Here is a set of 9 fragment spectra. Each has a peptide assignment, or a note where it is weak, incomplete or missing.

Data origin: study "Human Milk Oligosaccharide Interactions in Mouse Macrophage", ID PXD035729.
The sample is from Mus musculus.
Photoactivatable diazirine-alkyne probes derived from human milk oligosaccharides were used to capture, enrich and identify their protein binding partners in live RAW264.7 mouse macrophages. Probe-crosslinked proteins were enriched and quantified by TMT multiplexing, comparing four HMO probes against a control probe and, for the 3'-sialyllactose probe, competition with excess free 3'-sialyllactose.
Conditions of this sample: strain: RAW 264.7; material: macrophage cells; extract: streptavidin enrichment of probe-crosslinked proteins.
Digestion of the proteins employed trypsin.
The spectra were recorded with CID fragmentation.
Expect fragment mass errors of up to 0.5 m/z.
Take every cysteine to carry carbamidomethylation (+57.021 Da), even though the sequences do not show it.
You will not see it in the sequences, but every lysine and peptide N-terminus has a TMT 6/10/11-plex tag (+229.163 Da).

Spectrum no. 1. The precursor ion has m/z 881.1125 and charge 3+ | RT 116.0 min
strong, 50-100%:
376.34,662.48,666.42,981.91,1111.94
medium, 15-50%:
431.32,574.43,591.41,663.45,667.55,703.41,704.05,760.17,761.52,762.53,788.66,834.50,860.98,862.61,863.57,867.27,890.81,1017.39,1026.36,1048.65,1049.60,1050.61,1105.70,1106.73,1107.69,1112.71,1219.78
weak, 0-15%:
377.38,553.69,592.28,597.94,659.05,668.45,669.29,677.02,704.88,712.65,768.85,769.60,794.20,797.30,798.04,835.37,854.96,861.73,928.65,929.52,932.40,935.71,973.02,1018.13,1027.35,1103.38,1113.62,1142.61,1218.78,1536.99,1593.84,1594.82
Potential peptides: no confident match

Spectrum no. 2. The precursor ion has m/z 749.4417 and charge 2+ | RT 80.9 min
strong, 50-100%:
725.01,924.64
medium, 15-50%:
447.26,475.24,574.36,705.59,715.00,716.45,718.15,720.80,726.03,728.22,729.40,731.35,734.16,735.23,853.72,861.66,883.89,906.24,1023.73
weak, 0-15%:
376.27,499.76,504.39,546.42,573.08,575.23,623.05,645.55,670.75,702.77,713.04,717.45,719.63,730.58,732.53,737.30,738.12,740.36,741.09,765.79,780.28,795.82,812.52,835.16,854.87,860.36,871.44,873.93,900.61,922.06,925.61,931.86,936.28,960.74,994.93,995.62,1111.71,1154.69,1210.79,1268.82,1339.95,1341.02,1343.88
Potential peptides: {"NMVPQQALVIR": "possible"}
Labelled peaks: 924.64 -> y8, 574.36 -> b3, 475.24 -> b2, 447.26 -> a2, 1023.73 -> y9, 925.61 -> y8 isotope, 740.36 -> prec-H2O 2+, 1154.69 -> y10, 1111.71 -> b8, 575.23 -> b3 isotope, 546.42 -> a3, 1210.79 -> b9

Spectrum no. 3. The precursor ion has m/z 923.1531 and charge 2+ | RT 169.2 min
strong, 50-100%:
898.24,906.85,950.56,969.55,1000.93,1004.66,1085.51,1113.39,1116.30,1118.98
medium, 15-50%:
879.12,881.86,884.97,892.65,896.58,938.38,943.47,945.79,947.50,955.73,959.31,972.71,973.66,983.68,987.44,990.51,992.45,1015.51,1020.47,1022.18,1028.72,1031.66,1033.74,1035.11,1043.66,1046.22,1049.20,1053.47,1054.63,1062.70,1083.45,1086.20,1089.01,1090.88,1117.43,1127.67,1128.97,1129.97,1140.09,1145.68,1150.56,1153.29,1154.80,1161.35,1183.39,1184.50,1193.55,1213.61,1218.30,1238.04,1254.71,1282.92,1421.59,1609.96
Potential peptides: no peptide assigned

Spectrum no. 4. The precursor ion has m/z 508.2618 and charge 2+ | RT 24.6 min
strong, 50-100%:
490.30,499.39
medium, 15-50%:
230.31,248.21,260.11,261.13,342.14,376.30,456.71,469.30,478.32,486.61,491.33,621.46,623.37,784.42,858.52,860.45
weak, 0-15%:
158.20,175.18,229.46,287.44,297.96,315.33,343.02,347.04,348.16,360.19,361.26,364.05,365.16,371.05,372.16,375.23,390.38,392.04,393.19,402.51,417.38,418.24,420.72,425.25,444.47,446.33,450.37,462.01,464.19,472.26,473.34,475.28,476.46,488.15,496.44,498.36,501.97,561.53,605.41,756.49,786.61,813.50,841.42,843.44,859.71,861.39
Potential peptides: {"YGGGGYGR": "possible"}
Labelled peaks: 499.39 -> prec-H2O 2+, 621.46 -> b5, 623.37 -> y7, 784.42 -> b6, 175.18 -> y1, 841.42 -> b7, 450.37 -> b2, 393.19 -> b1, 813.50 -> a7, 605.41 -> y7-H2O, 158.20 -> y1-NH3

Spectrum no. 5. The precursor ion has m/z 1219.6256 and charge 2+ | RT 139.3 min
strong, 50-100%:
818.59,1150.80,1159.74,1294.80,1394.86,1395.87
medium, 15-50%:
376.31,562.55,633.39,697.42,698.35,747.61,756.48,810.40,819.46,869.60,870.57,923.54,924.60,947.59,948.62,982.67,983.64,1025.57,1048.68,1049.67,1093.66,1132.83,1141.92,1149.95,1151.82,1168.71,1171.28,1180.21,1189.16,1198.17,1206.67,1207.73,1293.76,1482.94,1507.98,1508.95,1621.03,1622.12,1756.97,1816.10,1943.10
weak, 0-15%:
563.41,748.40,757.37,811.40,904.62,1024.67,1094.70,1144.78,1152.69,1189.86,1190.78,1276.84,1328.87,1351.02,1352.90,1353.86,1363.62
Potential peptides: no peptide assigned

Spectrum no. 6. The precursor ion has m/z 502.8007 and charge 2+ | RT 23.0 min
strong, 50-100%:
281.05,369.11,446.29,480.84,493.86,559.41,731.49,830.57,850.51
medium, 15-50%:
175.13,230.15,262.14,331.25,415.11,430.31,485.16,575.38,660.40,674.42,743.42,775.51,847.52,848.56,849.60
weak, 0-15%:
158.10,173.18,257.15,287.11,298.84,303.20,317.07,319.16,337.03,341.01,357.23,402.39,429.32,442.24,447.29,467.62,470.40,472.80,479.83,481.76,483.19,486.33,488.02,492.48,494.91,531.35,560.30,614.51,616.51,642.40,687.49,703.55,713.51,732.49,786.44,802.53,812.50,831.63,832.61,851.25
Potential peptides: {"TVETAVR": "probable"}
Elemental formula: C40[13C]4H78N11[15N]O14
Protein's organism: Mus musculus
Labelled peaks: 446.29 -> y4, 731.49 -> b5, 830.57 -> b6, 493.86 -> prec-H2O 2+, 559.41 -> b3, 175.13 -> y1, 674.42 -> y6, 430.31 -> b2, 660.40 -> b4, 331.25 -> b1, 575.38 -> y5, 713.51 -> b5-H2O, 802.53 -> a6, 642.40 -> b4-H2O, 831.63 -> b6 isotope, 257.15 -> y2-NH3, 402.39 -> a2, 447.29 -> y4 isotope, 732.49 -> b5 isotope, 429.32 -> y4-NH3, 703.55 -> a5, 531.35 -> a3, 158.10 -> y1-NH3, 560.30 -> b3 isotope, 303.20 -> a1, 812.50 -> b6-H2O

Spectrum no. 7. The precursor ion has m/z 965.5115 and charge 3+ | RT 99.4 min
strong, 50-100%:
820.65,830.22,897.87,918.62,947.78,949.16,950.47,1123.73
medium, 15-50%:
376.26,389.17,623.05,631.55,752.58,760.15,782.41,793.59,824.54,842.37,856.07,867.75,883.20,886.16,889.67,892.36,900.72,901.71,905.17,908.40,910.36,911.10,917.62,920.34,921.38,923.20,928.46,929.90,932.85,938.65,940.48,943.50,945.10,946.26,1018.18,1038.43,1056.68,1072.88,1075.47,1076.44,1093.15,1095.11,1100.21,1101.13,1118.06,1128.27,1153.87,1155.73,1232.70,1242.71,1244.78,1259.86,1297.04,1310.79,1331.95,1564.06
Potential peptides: no peptide assigned

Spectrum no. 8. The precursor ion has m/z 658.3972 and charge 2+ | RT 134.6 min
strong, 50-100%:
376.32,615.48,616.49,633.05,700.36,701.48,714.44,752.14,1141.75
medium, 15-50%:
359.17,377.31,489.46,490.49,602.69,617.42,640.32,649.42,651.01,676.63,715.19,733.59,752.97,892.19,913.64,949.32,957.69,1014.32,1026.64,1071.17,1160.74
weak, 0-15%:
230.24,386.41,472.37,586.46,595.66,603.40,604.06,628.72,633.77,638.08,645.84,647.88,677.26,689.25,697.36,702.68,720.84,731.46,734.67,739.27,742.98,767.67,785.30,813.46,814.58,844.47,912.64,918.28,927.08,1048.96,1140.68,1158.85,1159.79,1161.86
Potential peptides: unknown

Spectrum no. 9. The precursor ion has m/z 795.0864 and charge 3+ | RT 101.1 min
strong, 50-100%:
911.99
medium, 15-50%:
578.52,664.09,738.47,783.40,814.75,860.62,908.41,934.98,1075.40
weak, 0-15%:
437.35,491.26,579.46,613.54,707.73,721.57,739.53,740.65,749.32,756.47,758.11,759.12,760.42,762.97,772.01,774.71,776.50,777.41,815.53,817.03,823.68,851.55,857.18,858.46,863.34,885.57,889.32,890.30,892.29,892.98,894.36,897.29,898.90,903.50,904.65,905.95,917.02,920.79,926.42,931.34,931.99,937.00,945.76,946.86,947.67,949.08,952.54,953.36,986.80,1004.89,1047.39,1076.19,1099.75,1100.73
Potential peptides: {"NLEAVETLGSTSTICSDK": "probable"}
Elemental formula: C94[13C]8H173N23[15N]2O37S
Labelled peaks: 814.75 -> y13 2+ or b14-H2O 2+, 738.47 -> y4, 664.09 -> b11-H2O 2+, 578.52 -> y3, 758.11 -> b13-H2O 2+, 707.73 -> b12-H2O 2+, 851.55 -> y5, 903.50 -> b15 2+, 823.68 -> b14 2+, 1099.75 -> b8, 491.26 -> y2, 952.54 -> y6, 756.47 -> b5, 885.57 -> b6, 579.46 -> y3 isotope, 1100.73 -> b8 isotope